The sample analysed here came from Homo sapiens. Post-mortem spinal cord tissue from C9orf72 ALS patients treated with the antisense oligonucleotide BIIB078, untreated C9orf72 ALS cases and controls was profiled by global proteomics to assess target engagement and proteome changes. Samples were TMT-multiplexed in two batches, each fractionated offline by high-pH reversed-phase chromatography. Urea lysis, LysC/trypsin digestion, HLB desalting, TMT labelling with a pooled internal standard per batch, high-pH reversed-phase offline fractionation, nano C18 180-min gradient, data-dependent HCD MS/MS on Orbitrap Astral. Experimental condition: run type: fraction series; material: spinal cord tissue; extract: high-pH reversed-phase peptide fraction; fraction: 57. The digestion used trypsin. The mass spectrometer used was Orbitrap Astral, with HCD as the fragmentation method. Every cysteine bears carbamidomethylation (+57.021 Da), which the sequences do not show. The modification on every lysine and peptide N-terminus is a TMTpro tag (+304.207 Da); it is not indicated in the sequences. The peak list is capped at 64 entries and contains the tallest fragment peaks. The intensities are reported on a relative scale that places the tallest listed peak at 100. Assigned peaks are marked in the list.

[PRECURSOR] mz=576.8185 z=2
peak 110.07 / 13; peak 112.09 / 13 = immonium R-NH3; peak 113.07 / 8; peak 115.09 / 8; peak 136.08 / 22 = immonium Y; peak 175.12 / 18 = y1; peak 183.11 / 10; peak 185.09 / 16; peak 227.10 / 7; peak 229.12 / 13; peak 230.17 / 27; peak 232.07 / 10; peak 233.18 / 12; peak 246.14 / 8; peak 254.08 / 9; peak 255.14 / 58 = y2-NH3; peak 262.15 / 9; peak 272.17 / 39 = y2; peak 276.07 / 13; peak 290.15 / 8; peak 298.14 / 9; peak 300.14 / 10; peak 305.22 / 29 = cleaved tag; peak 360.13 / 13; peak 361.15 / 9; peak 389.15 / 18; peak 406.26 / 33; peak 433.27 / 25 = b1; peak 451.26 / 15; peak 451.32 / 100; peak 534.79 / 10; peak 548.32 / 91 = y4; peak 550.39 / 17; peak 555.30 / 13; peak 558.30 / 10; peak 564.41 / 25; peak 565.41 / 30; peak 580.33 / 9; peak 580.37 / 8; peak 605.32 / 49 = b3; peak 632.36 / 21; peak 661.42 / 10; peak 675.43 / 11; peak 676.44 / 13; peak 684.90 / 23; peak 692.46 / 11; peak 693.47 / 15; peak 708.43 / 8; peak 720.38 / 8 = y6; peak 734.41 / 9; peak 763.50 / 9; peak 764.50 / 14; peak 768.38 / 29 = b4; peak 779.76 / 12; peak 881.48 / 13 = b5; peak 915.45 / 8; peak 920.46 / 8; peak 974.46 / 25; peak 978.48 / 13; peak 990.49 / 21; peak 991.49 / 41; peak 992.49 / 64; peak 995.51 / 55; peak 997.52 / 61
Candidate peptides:
1. QGDYIPR (95%)
Molecular formula: C45[13C]7H82N12[15N]2O15
Intensity explained: 29%
Bond coverage: 5 of 6
Protein's organism: Homo sapiens